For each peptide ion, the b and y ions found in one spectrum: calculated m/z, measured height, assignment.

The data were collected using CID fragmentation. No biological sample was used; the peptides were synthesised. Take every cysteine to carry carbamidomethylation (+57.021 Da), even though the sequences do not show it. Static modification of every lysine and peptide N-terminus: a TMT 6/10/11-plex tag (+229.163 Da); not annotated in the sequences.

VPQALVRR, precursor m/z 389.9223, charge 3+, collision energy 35
175.119 ... 62.5 y1
215.648 ... 4.2 y3^2+
272.190 ... 20.8 y4^2+
307.708 ... 16.7 y5^2+
329.239 ... 70.8 b1
331.220 ... 20.8 y2
371.738 ... 58.3 y6^2+
420.264 ... 83.3 y7^2+
426.291 ... 12.5 b2
430.288 ... 29.2 y3
497.324 ... 100.0 b7^2+
543.373 ... 16.7 y4
554.350 ... 45.8 b3
614.410 ... 8.3 y5
625.387 ... 41.7 b4
738.471 ... 8.3 b5
837.540 ... 4.2 b6

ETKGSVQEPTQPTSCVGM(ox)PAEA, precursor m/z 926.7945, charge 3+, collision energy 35
387.187 ... 11.0 y4
530.824 ... 2.0 b6^2+
591.244 ... 2.0 y6
594.853 ... 7.0 b7^2+
659.374 ... 17.0 b8^2+
690.313 ... 1.0 y7
758.425 ... 6.0 b10^2+
822.454 ... 56.0 b11^2+
850.343 ... 2.0 y8
870.980 ... 2.0 b12^2+
874.540 ... 4.0 b4
965.020 ... 4.0 b14^2+
1045.035 ... 5.0 b15^2+
1094.570 ... 20.0 b16^2+
1123.080 ... 4.0 b17^2+
1135.476 ... 14.0 y11
1188.699 ... 3.0 b7
1196.598 ... 100.0 b18^2+
1263.534 ... 1.0 y12
1280.643 ... 6.0 b20^2+
1461.635 ... 4.0 y14
1590.677 ... 1.0 y15

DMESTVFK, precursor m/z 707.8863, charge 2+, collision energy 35
345.197 ... 58.0 b1
376.276 ... 51.0 y1
476.238 ... 28.0 b2
523.344 ... 100.0 y2
605.280 ... 85.0 b3
622.413 ... 38.0 y3
692.312 ... 32.0 b4
723.460 ... 30.0 y4
793.360 ... 45.0 b5
810.492 ... 100.0 y5
892.428 ... 56.0 b6
939.535 ... 40.0 y6
1039.497 ... 37.0 b7
1070.575 ... 49.0 y7

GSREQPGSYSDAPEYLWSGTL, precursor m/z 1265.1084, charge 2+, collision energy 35
530.325 ... 4.0 b3
563.282 ... 3.0 y5
659.367 ... 7.0 b4
676.366 ... 6.0 y6
697.331 ... 23.0 b11^2+
732.849 ... 4.0 b12^2+
781.376 ... 3.0 b13^2+
787.426 ... 15.0 b5
839.430 ... 2.0 y7
845.897 ... 14.0 b14^2+
884.479 ... 3.0 b6
927.429 ... 32.0 b15^2+
941.500 ... 6.0 b7
968.472 ... 5.0 y8
983.971 ... 46.0 b16^2+
1028.532 ... 7.0 b8
1065.525 ... 13.0 y9
1077.010 ... 20.0 b17^2+
1078.500 ... 5.0 y19^2+
1120.526 ... 20.0 b18^2+
1122.016 ... 5.0 y20^2+
1136.562 ... 22.0 y10
1149.037 ... 14.0 b19^2+
1191.596 ... 15.0 b9
1199.561 ... 22.0 b20^2+
1278.628 ... 3.0 b10
1338.621 ... 2.0 y12
1393.655 ... 100.0 b11
1464.692 ... 26.0 b12
1501.685 ... 1.0 y13
1561.744 ... 2.0 b13
1690.787 ... 8.0 b14
1742.791 ... 7.0 y16
1853.850 ... 9.0 b15
1870.849 ... 1.0 y17
1966.934 ... 7.0 b16

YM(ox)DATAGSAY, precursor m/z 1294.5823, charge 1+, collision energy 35
393.234 ... 8.2 b1
540.269 ... 8.2 b2
655.296 ... 81.2 b3
726.333 ... 28.2 b4
827.381 ... 43.5 b5
898.418 ... 69.4 b6
902.356 ... 3.5 y9
955.439 ... 40.0 b7
1042.471 ... 80.0 b8
1113.508 ... 100.0 b9

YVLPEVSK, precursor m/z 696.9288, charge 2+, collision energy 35
376.276 ... 9.6 y1
393.234 ... 39.7 b1
394.739 ... 4.1 y5^2+
451.281 ... 4.1 y6^2+
463.308 ... 17.8 y2
492.302 ... 61.6 b2
500.816 ... 1.4 y7^2+
562.376 ... 20.5 y3
605.386 ... 82.2 b3
691.419 ... 2.7 y4
788.472 ... 100.0 y5
831.481 ... 9.6 b5
901.556 ... 23.3 y6
930.550 ... 4.1 b6
1000.624 ... 12.3 y7
1017.582 ... 2.7 b7